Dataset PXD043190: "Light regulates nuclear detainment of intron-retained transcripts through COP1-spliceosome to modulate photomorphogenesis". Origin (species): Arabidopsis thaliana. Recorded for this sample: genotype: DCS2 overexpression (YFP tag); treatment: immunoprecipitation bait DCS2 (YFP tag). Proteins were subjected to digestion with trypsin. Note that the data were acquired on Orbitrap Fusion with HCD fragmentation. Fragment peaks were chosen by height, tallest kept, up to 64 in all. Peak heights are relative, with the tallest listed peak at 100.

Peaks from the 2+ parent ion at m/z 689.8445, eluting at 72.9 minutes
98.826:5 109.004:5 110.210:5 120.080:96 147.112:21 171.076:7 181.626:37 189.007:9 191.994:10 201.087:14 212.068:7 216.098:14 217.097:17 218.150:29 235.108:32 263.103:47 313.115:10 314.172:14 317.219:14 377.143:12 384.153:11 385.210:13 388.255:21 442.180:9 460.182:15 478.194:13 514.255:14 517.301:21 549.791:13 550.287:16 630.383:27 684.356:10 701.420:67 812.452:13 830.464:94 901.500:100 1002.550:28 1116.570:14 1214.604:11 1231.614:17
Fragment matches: y1 +K at 147.112 | y2 +A at 218.150 | y3 +V at 317.219 | y4 +A at 388.255 | y5 +E at 517.301 | y6 +L at 630.383 | y7 +A at 701.420 | y8 +E at 830.464 | y9 +A at 901.500 | y10 +T at 1002.550 | y12 +DN at 1231.614 | b2 +FD at 263.103 | b3 +N at 377.143 | b4 +T at 478.194 | y8-H2O at 812.452 | y11-H2O++ at 549.791 | y11-NH3++ at 550.287 | y12-NH3 at 1214.604 | b4-H2O at 460.182 | a2 at 235.108 | AE internal at 201.087 | NT internal at 216.098 | EAL internal at 314.172 | AEAL internal at 385.210 | immonium F at 120.080
Top hit: FDNTAEALEAVAK (99%)
PTMs: none | Molecular formula: C60H95N15O22 | Calculated mass: 1377.6776 Da | Error: -2.3 ppm | Share of listed intensity explained: 82% | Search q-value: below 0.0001 | Precursor neutral mass: 1377.674 Da | Order not fixed by the main ion series: none